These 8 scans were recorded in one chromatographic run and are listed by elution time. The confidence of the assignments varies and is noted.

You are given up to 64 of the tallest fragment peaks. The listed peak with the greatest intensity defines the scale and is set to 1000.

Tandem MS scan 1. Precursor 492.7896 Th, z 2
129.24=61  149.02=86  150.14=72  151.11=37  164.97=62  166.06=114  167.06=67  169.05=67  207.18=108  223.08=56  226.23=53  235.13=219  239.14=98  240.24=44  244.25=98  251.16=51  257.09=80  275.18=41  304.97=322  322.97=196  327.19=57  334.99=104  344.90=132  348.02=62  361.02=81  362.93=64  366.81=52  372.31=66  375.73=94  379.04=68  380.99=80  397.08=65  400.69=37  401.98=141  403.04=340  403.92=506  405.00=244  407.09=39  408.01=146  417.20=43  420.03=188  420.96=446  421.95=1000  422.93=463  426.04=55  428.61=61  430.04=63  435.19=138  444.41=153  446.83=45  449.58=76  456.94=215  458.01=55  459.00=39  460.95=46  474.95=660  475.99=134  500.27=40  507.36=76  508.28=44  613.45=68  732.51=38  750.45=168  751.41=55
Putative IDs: {"PHHIQKPK": 0.75}
Ion assignments: a2 (207.18), y2-18 (226.23), b2 (235.13), y2 (244.25), y6(2+) (375.73), b7(2+) (420.03), y7(2+) (444.41), y4 (500.27), y6 (750.45), y6 13C (751.41)

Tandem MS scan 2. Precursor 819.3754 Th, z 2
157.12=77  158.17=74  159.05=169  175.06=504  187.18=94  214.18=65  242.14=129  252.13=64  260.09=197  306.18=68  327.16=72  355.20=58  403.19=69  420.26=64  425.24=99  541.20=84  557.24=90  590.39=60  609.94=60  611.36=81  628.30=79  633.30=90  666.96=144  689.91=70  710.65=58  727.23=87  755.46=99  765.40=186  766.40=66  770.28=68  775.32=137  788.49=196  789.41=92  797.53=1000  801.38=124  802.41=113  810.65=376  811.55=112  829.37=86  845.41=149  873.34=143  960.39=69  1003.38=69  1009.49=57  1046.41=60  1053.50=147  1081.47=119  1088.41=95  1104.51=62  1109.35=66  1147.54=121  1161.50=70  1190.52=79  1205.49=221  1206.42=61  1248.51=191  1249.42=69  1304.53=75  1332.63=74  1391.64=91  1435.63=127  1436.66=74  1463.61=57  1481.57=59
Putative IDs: {"TGTITTFEHAHNMR, carrying a sodium ion in place of a proton (+21.982 Da) at an undetermined site": 0.90}
Protein match: Elongation factor 2 (EEF2, P13639) | Protein positions: 482-495
Ion assignments: y1-18 (157.12), b2 (159.05), y1 (175.06), b3-18 (242.14), b3 (260.09), y2 (306.18), b4-18 (355.20), y3-17 (403.19), y3 (420.26), b10(2+) (541.20), y4 or b6-18 (557.24), y5 (628.30), y10(2+) (633.30), b12(2+) (666.96), y11(2+) (689.91), y6 (765.40), y6 13C (766.40), parent-18(2+) (810.65), a8 (845.41), b8 (873.34), y8-17 (1046.41), a10 (1053.50), b10 (1081.47), y9-17 (1147.54), a11 (1190.52), y10-17 (1248.51), y10-17 13C (1249.42), a12 (1304.53), b12 (1332.63), a13 (1435.63), b13 (1463.61)

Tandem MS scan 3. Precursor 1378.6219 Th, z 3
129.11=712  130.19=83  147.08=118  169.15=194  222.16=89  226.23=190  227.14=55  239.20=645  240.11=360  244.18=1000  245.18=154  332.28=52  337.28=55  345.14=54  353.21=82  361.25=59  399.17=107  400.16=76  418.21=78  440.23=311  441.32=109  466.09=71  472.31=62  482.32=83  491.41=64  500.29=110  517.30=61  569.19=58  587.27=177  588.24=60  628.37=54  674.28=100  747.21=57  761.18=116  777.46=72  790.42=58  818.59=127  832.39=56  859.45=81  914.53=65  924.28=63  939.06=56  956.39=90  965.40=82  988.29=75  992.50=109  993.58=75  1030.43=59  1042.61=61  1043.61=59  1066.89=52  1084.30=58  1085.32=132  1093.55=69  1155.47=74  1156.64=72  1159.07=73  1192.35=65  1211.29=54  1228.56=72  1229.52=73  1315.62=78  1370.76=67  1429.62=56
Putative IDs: {"QKPATETSMNTASHSLC[Carbamidomethyl]EQTMVNSENTYSSGSSFPVPK picked at isotope +1": 0.90}
Backbone bonds with an ion: 9 of 37 | Protein match: Desmoglein-2 (DSG2, Q14126) | Protein positions: 855-892 | Residues whose order the peaks leave open: Q1-E25, N26-T27, P35-V36
Ion assignments: b2(2+) or y1-18 (129.11), y1 (147.08), b2-18 (239.20), y2 (244.18), y4 (440.23), y4 13C (441.32), y5 (587.27), y5 13C (588.24), y6 or b13(2+) (674.28), y7 (761.18), y8 (818.59), b9-18 (956.39), y10 (992.50), y10 13C (993.58), b19-18(2+) (1042.61), y11 (1155.47), y13 (1370.76)

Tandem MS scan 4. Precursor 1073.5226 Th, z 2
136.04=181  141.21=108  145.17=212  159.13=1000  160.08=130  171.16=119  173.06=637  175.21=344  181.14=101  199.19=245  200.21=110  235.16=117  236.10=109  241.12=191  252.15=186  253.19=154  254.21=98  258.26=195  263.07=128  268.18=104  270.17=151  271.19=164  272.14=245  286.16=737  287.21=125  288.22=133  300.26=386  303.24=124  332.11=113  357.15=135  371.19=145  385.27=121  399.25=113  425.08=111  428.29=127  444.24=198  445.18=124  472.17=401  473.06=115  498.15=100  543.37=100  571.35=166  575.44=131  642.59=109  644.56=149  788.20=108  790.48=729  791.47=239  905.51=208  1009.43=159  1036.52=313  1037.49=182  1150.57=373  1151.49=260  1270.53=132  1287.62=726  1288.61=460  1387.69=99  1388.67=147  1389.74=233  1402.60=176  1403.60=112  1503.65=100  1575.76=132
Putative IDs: {"TALWVATDHNMDNTSTVLR picked at isotope +1": 0.99}
Backbone bonds with an ion: 14 of 18 | Protein match: Procollagen galactosyltransferase 1 (COLGALT1, Q8NBJ5) | Protein positions: 84-102 | Residues whose order the peaks leave open: T1-A2, N13-T14, S15-V17
Ion assignments: a2 (145.17), Imm-W (159.13), b2 (173.06), y1 (175.21), a3 (258.26), b3-18 (268.18), y2-18 (270.17), y2-17 (271.19), b3 (286.16), y2 (288.22), a4 (444.24), b4 (472.17), b4 13C (473.06), a5 (543.37), b5 (571.35), y5 (575.44), y11(2+) (644.56), y7 (790.48), y7 13C (791.47), y8 (905.51), y9 (1036.52), y9 13C (1037.49), y10 (1150.57), y10 13C (1151.49), y11 (1287.62), y11 13C (1288.61), y12 (1402.60), y12 13C (1403.60), y13 (1503.65)

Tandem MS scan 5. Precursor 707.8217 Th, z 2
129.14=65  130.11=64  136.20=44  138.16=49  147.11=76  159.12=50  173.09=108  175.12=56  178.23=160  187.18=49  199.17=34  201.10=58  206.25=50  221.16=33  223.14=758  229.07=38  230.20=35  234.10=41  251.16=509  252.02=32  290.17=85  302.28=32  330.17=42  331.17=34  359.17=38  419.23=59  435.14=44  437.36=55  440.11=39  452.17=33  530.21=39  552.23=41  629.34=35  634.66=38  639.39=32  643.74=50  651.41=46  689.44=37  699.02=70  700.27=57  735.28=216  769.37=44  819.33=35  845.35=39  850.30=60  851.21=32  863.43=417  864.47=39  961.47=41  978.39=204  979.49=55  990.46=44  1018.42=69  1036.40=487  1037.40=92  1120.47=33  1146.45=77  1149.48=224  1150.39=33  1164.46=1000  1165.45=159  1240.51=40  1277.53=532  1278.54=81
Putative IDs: {"HLWDYTFGPEK + a sodium ion in place of a proton (+21.982 Da) (site open)": 0.90}
Protein match: Actin-related protein 2 (ACTR2, P61160) | Protein positions: 87-97
Ion assignments: y1-18 (129.14), y1 (147.11), Imm-W (159.12), a2 (223.14), b2 (251.16), b3-18 (419.23), y4-17 (435.14), y4 (452.17), b4 (552.23), y10(2+) (639.39), y6 (700.27), y7-18 (845.35), y7 (863.43), y7 13C (864.47), y8 (978.39), y8 13C (979.49), y9-18 (1146.45), y9 (1164.46), y9 13C (1165.45), a10 (1240.51), y10 (1277.53), y10 13C (1278.54)

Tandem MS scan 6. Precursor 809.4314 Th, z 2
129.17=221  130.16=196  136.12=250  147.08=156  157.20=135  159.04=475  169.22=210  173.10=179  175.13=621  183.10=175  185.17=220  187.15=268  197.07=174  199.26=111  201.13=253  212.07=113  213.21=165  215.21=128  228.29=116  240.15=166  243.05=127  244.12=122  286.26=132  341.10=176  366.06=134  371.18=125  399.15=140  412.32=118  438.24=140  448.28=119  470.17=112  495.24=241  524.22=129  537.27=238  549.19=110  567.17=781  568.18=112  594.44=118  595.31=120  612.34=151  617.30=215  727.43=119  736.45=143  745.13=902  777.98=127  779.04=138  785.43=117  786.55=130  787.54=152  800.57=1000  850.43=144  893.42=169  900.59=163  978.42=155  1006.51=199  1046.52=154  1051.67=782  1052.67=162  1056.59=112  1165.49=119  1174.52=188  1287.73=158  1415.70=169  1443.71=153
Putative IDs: {"EQTADGVAVIPVLQR with a sodium ion in place of a proton (+21.982 Da); the site is not settled": 0.90}
Protein match: ADP-sugar pyrophosphatase (NUDT5, Q9UKK9) | Protein positions: 56-70
Ion assignments: y1-18 (157.20), y1 (175.13), b2-18 (240.15), b3-18 (341.10), y8(2+) (448.28), b5-18 (549.19), b5 (567.17), b5 13C (568.18), y5-18 (594.44), y5-17 or y11(2+) (595.31), y5 (612.34), y14(2+) (745.13), parent-18(2+) (800.57), b9 (893.42), b10 (1006.51), y10 (1051.67), y10 13C (1052.67), a13 (1287.73), b14 (1443.71)

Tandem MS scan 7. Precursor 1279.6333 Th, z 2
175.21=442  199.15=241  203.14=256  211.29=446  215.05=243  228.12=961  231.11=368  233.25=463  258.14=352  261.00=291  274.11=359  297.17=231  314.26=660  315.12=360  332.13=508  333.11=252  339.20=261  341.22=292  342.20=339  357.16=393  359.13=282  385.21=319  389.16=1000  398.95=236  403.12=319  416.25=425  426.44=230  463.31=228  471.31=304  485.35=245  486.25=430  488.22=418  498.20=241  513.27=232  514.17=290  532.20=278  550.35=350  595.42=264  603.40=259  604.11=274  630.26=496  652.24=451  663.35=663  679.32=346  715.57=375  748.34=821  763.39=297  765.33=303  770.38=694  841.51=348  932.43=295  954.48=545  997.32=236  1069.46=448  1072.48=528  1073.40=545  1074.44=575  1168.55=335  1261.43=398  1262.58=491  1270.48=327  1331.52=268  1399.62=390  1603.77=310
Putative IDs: {"VQETGDIVISNAYVDLAPTSGTSAK, carrying a sodium ion in place of a proton (+21.982 Da) at an undetermined site": 0.40}
Ion assignments: b2 (228.12), b3-18 (339.20), b3 (357.16), y5 (463.31), b5-17 (498.20), y6-18 (532.20), y6 (550.35), b6 (630.26), y8 (748.34), y10 (932.43), y11 (1069.46), y12 (1168.55), parent-18(2+) (1270.48), y13 (1331.52), y16 (1603.77)

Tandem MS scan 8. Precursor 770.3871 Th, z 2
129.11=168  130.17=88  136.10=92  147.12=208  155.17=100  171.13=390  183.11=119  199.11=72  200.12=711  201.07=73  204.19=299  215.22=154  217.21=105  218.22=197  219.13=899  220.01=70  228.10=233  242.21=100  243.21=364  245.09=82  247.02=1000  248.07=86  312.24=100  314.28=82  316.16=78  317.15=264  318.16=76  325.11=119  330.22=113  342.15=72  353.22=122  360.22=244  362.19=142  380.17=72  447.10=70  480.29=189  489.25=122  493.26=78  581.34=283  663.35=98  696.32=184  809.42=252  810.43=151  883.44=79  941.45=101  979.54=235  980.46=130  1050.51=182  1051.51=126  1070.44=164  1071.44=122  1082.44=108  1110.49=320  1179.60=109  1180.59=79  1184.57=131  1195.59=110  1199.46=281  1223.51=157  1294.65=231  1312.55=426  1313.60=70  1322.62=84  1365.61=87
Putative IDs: {"NILEESLC[Carbamidomethyl]ELVAK, carrying a sodium ion in place of a proton (+21.982 Da) at an undetermined site": 0.90, "DMLEAGILDTYLGK picked at isotope +1": 0.05}
More than one sequence is compatible with the scan.
Protein match: DNA-dependent protein kinase catalytic subunit (PRKDC, P78527) | Protein positions: 2335-2347
Ion assignments (best match): y1-18 (129.11), y1 (147.12), a2 (200.12), y2 (218.22), b2 (228.10), y3 (317.15), y5 or b5-18 (581.34), y8 (941.45), y9 (1070.44), y9 13C (1071.44), a9 (1082.44), b9 (1110.49), y10 (1199.46), b10 (1223.51), y11-18 or a11 (1294.65), y11 (1312.55), y11 13C (1313.60), b11 (1322.62), a12 (1365.61)

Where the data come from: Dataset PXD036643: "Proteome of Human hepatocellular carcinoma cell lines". The origin of the sample is Homo sapiens. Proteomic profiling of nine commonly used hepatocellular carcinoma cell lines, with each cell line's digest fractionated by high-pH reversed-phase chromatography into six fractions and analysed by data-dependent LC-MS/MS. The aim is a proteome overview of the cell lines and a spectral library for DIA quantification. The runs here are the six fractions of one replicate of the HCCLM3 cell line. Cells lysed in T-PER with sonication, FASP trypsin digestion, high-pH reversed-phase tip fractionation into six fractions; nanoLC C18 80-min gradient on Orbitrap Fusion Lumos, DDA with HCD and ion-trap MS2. The sample: run type: fraction series; strain: HCCLM3; material: cultured cells; health: hepatocellular carcinoma; medium: DMEM with 10% fetal bovine serum; extract: whole-cell lysate tryptic peptides, high-pH reversed-phase fractionated; fraction: 4. The proteins underwent trypsin digestion. The spectra were recorded with HCD fragmentation. The fragment scans are low resolution (about ±0.5 m/z).